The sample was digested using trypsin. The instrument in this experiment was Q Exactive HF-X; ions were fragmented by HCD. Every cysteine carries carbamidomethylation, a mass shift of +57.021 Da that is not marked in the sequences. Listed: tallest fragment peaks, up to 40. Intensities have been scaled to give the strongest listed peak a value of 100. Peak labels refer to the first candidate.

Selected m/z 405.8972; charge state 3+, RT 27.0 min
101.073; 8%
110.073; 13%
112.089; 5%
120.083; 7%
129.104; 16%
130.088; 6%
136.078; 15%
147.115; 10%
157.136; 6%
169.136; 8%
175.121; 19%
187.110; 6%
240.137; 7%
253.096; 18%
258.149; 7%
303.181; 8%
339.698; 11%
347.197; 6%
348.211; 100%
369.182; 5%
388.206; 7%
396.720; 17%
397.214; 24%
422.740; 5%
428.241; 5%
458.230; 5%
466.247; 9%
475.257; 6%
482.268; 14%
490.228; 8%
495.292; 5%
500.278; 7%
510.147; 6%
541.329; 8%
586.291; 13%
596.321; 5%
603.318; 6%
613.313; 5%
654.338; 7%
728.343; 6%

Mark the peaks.
147.115 y1 +K
347.197 y3 +AE
475.257 y4 +Q
603.318 y5 +Q
258.149 b2 +EK
500.278 b4 +EI
129.104 y1-H2O
130.088 y1-NH3
458.230 y4-NH3
586.291 y5-NH3
240.137 b2-H2O
369.182 b3-H2O
482.268 b4-H2O
101.073 imm(Q)

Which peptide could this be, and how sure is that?
EKEIIQQAEK [near certain, 99%]

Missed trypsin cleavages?
1 skipped, after K2.

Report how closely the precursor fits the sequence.
Theoretical m/z = 405.8908, thus error = +15.7 ppm.

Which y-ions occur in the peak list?
y1, y3, y4 and y5.

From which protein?
ATPase involved in DNA repair (MX635_02525, A0AAW8R6K5, Carnobacterium divergens), residues 302 to 311.